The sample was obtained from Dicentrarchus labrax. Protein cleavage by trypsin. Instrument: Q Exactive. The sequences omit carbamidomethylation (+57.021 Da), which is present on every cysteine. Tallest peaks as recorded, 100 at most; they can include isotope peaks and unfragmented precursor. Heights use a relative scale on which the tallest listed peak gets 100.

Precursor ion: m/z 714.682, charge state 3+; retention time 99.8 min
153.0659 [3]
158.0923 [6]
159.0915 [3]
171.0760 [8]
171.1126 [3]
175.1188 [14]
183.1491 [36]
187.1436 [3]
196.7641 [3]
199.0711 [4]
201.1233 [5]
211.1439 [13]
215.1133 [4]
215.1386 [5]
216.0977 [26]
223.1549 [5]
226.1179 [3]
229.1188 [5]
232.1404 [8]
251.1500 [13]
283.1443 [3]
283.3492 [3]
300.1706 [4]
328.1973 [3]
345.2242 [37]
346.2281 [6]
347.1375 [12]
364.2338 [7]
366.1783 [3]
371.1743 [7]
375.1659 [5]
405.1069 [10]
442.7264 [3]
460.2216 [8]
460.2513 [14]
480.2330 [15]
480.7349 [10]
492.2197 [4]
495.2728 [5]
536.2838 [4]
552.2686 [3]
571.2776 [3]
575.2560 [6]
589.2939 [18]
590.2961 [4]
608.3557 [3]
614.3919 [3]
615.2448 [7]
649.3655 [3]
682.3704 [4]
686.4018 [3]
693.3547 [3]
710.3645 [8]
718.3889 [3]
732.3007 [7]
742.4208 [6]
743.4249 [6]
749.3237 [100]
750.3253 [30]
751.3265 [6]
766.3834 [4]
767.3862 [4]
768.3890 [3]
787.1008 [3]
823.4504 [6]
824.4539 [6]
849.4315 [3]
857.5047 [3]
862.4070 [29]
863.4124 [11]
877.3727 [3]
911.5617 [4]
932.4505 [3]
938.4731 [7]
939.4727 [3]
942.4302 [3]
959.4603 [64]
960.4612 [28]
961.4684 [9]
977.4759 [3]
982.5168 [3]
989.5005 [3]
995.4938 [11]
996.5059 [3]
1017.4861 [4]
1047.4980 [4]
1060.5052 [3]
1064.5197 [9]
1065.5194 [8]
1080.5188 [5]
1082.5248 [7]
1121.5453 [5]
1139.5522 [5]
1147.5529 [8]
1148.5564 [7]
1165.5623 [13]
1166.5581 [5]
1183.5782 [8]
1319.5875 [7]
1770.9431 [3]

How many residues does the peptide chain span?
It has 19 residues.

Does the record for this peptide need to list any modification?
The answer is no.

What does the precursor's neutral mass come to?
Neutral mass = 3 × (m/z − 1.00728) = 2141.024 Da.

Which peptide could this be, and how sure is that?
TNMLLHLDGSTPICEDIGR (confidence 0.99)

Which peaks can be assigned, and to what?
- y6, 749.3237
- y8, 959.4603
- y3, 345.2242
- internal-PI-CO, 183.1491
- y6 M+1, 750.3253
- y7, 862.4070
- y8 M+1, 960.4612
- b2, 216.0977
- y5, 589.2939
- y8^2, 480.2330
- y4, 460.2513
- y1, 175.1188
- internal-PI, 211.1439
- b11-H2O, 1165.5623
- internal-LH, 251.1500
- b3, 347.1375
- b9, 995.4938
- y7 M+1, 863.4124
- internal-CED, 405.1069
- y8^2 M+1, 480.7349
- b10-H2O, 1064.5197
- y8 M+2, 961.4684
- b11, 1183.5782
- b6, 710.3645
- y2, 232.1404
- b4, 460.2216
- b10-H2O M+1, 1065.5194
- internal-PIC, 371.1743
- internal-LLH, 364.2338
- internal-PICED, 615.2448
- b10, 1082.5248
- y12, 1319.5875
- y6-NH3, 732.3007
- b8, 938.4731
- y3 M+1, 346.2281
- b7, 823.4504
- y1-NH3, 158.0923
- y6 M+2, 751.3265
- b11-H2O M+1, 1166.5581
- internal-LD-CO, 201.1233
- y6^2, 375.1659
- internal-LH-CO, 223.1549
- internal-LD, 229.1188
- internal-MLLH, 495.2728
- b2-NH3, 199.0711
- a6, 682.3704
- y2-NH3, 215.1133
- y5 M+1, 590.2961
- b8 M+1, 939.4727
- y9, 1060.5052
- y5-H2O, 571.2776
- y8-NH3, 942.4302
- internal-IG, 171.1126
- b9 M+1, 996.5059
- internal-HLD, 366.1783
- y3-NH3, 328.1973